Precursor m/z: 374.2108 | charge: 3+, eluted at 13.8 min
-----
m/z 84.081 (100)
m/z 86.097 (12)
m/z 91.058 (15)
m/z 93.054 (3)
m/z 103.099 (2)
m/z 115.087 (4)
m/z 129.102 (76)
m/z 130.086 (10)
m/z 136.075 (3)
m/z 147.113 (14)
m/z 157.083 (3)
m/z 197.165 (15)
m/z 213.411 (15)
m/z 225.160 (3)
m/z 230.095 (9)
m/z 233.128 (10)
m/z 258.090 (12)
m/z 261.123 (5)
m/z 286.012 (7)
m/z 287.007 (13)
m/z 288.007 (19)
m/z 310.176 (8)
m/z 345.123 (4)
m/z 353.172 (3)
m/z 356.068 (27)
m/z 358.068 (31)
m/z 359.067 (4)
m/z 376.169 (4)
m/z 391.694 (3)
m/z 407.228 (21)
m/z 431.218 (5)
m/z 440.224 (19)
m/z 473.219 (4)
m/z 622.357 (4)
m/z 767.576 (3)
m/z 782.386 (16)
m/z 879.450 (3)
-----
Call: KLPC[+57.0215]SKPYK (0.99)
Modifications: carbamidomethylation on C4; Monoisotopic mass: 1119.6111 Da; Matched intensity: 59%; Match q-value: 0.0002; Order not fixed by the main ion series: K1-L2, S5-K6
Peak annotations: 84.081: K-NH3 immonium; 86.097: L/I immonium; 129.102: y1-H2O; 130.086: y1-NH3; 136.075: Y immonium; 147.113: y1; 225.160: b2-NH3; 310.176: y2; 345.123: internal PC[+57.0215]S; 391.694: y6^2; 407.228: y3; 431.218: y7-H2O^2; 440.224: y7^2; 473.219: internal PC[+57.0215]SK; 622.357: y5; 782.386: y6

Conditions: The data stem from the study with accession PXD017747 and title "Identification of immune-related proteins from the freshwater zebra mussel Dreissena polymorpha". Sample origin: Dreissena polymorpha. Cleaved with trypsin. The measurements were made on Q Exactive HF.